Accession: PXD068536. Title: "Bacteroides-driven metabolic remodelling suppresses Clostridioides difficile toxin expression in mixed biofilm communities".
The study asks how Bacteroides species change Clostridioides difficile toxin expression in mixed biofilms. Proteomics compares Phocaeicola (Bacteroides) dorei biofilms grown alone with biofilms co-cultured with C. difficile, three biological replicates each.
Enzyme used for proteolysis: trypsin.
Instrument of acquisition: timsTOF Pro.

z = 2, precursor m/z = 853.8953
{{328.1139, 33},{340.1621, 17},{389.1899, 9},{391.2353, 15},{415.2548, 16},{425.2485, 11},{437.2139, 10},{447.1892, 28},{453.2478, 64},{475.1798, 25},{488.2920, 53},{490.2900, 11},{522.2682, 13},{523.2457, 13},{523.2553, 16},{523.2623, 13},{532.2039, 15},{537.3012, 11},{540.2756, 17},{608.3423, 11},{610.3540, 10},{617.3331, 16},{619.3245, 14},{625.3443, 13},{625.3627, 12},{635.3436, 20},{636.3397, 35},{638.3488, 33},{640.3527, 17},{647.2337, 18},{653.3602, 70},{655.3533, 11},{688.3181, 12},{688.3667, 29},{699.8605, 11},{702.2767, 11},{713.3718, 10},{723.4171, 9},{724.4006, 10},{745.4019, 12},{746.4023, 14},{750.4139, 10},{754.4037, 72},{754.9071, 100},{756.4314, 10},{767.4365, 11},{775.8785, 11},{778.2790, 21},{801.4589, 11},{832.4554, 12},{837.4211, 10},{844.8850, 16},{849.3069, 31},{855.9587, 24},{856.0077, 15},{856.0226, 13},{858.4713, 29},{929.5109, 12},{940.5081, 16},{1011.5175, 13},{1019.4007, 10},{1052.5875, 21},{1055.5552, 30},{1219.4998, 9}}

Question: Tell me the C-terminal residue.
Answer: K, lysine.

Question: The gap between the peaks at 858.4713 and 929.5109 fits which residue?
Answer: gap=71.0396; residue=alanine (A); residue mass=71.0371

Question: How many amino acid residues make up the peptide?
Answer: It contains 16 residues.

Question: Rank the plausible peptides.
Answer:
- DPDFGDMAGLAEPMLK | 99%

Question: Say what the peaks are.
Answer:
328.11	b3
391.24	y3
447.19	a4
475.18	b4
488.29	y4
522.27	y10-NH3++
532.20	b5
617.33	y5
647.23	b6
688.37	y6
778.28	b7
801.46	y7
844.89	precursor-H2O++
849.31	b8
858.47	y8
929.51	y9
1019.40	b10
1219.50	b12

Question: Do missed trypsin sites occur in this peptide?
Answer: No, none.

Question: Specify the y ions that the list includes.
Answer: y3, y4, y5, y6, y7, y8 and y9.

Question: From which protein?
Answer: DUF4925 domain-containing protein (F2Y61_14685, A0A5M5ZSM2), residues 365 to 380 (not unique: other genes encoding it, 4).